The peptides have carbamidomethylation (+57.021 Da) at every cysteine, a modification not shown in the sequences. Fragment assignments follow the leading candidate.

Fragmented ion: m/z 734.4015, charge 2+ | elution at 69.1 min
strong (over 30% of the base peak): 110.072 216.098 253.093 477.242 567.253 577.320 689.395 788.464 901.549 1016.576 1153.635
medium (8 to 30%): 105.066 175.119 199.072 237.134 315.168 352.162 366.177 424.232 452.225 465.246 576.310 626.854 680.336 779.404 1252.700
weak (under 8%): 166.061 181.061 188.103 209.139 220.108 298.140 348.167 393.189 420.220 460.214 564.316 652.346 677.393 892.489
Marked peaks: 175.119 (y1 +R); 420.220 (y4 +GST); 477.242 (y5 +G); 576.310 (y6 +V); 689.395 (y7 +L); 788.464 (y8 +V); 901.549 (y9 +I); 1016.576 (y10 +D); 1153.635 (y11 +H); 577.320 (y11++); 1252.700 (y12 +V); 626.854 (y12++); 216.098 (b2 +SQ); 315.168 (b3 +V); 452.225 (b4 +H); 567.253 (b5 +D); 680.336 (b6 +I); 779.404 (b7 +V); 892.489 (b8 +L); 460.214 (y5-NH3); 199.072 (b2-NH3); 298.140 (b3-NH3); 188.103 (a2); 424.232 (a4); 652.346 (a6); 209.139 (int VH-CO); 237.134 (int VH); 253.093 (int HD); 352.162 (int VHD); 366.177 (int HDI); 465.246 (int VHDI); 110.072 (immonium H)
Ranked matches:
* SQVHDIVLVGGSTR	0.99
Modifications: none
Elemental formula: C62H106N20O21
Protein: Heat shock protein hsp-1 (hsp-1, P09446)
Position in protein: 330-343
Precursor neutral mass: 1466.788 Da
Residues whose order the peaks leave open: S1-Q2, G11-T13

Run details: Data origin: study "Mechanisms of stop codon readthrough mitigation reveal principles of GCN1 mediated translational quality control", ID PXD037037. The study covers Caenorhabditis elegans and Homo sapiens. Digestion was done with trypsin. Spectra were recorded on Q Exactive HF using HCD fragmentation.